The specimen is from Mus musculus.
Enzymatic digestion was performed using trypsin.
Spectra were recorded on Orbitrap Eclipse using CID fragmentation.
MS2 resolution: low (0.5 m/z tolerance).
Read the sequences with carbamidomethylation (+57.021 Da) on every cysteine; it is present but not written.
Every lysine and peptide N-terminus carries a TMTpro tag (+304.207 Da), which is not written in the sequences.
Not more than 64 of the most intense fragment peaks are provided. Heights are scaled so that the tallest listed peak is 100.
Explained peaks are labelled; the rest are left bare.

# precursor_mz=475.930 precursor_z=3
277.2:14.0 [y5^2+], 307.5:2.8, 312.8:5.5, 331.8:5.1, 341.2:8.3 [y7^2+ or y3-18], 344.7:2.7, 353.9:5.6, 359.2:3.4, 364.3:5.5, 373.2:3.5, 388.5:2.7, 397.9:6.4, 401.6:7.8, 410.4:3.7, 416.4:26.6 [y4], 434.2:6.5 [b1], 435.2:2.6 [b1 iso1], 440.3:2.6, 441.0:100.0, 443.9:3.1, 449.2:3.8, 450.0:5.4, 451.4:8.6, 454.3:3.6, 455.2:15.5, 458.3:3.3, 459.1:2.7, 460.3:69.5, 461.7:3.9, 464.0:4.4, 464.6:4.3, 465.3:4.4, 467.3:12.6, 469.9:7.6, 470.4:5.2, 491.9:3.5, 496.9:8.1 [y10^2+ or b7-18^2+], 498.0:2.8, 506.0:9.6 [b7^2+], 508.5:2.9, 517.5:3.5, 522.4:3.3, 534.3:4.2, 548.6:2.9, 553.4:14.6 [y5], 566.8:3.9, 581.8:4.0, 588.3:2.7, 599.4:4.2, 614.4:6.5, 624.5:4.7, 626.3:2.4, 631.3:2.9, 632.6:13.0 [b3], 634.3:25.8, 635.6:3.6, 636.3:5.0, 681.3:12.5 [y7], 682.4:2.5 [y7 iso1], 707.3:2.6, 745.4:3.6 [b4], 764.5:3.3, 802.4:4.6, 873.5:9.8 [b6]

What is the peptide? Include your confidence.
{"EPTLGAHGPSR": "99%"}

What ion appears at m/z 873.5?
m/z 873.5 is identified as b6, representing the first 6 residues (EPTLGA), charge 1+.